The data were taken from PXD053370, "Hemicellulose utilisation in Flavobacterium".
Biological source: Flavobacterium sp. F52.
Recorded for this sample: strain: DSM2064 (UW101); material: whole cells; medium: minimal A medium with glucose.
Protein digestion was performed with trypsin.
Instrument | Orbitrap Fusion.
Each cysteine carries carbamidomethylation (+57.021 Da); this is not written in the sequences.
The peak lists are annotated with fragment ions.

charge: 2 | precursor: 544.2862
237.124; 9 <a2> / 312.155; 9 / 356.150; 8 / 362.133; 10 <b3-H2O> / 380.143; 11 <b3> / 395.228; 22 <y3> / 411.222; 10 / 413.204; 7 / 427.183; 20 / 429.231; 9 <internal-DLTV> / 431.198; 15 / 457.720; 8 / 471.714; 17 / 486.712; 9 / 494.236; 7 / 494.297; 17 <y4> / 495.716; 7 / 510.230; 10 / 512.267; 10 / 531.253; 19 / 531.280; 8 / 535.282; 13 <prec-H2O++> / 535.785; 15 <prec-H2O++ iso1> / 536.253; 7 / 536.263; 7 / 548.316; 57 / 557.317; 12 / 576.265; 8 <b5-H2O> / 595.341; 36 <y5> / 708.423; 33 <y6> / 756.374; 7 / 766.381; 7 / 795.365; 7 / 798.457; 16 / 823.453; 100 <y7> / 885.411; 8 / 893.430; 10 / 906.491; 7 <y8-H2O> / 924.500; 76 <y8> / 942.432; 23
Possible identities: {"YTDLTVFTK": "99%"}
Calculated mass: 1086.5597 Da
Error: -1.7 ppm
Intensity explained: 53%